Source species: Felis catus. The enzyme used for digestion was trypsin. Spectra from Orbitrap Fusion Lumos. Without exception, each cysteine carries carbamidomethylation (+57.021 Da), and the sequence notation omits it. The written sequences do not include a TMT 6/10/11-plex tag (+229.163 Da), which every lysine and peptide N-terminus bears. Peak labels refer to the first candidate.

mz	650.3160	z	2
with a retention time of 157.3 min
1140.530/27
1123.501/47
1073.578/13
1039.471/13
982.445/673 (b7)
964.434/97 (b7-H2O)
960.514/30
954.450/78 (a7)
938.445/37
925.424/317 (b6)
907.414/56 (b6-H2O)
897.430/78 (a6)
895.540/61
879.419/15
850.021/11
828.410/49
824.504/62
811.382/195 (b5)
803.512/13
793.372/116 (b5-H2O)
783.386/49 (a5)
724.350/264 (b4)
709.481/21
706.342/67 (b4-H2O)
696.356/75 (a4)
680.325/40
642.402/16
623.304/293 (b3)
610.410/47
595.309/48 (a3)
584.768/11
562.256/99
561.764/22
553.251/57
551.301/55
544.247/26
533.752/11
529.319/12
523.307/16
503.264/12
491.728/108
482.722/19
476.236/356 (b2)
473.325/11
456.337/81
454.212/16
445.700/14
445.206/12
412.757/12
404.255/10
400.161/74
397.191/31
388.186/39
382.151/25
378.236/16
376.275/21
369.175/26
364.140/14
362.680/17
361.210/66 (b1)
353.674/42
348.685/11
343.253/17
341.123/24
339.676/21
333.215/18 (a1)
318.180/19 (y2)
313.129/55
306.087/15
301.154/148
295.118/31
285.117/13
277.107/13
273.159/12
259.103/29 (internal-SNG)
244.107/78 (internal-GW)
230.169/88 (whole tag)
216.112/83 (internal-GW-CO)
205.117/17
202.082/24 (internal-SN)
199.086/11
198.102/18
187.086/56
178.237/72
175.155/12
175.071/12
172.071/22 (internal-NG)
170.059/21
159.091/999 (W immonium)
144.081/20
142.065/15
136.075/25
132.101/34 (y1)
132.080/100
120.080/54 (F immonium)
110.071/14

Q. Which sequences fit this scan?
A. MDFTSNGWL (0.99)
Likely co-fragmented peptide: ILPGVDALSSV/2 at m/z 650.39, with y2 205.12, b2 456.34, b4 610.41, b5 709.48, b6 824.50, b7 895.54